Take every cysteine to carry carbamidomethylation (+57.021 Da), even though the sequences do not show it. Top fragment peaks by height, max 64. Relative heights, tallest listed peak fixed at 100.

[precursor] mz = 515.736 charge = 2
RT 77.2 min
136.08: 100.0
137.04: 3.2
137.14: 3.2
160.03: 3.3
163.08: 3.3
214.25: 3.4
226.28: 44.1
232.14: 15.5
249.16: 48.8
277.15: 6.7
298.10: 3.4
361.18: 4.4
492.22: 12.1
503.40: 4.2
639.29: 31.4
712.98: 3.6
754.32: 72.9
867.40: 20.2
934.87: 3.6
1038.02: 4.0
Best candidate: YLDFMEGR - 99%
PTMs: none
Calculated monoisotopic mass: 1029.4590 Da
Bonds covered: 6 of 7
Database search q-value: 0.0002
Source protein: Suppressor of forked domain-containing protein (CHLRE_16g670300v5, A0A2K3CUA0)
Protein positions: 377-384
Precursor neutral mass: 1029.457 Da
Residues whose order the peaks leave open: G7-R8
Interpreted peaks:
232.14 → y2
361.18 → y3
492.22 → y4
639.29 → y5
754.32 → y6
867.40 → y7
277.15 → b2
249.16 → a2
136.08 → imm. Y

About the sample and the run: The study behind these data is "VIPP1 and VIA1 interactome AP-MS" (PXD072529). Species listed for the study: Synechocystis sp. PCC 6803 and Chlamydomonas reinhardtii. For digestion, trypsin was used. Fragmentation | HCD.